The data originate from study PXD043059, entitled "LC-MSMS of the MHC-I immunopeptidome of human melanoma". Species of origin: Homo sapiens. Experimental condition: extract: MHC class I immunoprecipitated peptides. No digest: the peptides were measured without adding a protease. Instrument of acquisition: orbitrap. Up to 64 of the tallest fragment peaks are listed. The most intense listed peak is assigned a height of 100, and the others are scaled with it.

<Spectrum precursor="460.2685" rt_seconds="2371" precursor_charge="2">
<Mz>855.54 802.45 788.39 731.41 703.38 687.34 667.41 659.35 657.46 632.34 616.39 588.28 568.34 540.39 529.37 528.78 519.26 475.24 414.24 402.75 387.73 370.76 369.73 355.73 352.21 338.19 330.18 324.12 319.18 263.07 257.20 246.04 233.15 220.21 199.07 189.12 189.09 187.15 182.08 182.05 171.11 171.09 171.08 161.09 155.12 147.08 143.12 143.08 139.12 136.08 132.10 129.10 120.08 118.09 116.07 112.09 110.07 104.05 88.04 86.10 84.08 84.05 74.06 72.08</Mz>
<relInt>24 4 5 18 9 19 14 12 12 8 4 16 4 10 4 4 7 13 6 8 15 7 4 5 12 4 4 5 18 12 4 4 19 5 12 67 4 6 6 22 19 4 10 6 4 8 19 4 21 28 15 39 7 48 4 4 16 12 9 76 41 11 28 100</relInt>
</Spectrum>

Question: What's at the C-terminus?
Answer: V, valine.

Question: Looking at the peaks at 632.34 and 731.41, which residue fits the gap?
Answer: A gap of 99.07 fits valine (V), residue mass 99.07.

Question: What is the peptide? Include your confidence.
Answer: DM[+15.9949]KKIVAV, 99%

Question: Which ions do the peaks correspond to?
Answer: 72.08 = imm(V) | 86.10 = imm(L/I) | 189.12 = y2 | 118.09 = y1 | 84.08 = imm(K-NH3) | 171.11 = y2-H2O | 731.41 = b6 | 667.41 = b6-CH4SO | 657.46 = y6 | 263.07 = b2 | 104.05 = imm(M) | 199.07 = b2-CH4SO | 88.04 = a1 | 632.34 = b5 | 402.75 = y7^2 | 519.26 = b4 | 370.76 = y7-CH4SO^2 | 568.34 = b5-CH4SO | 802.45 = b7 | 529.37 = y5

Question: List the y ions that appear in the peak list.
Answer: y1, y2, y5, y6 and y7.

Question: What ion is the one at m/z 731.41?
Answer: The signal at m/z 731.41 is annotated b6: the first 6 residues (DMKKIV), charge 1+.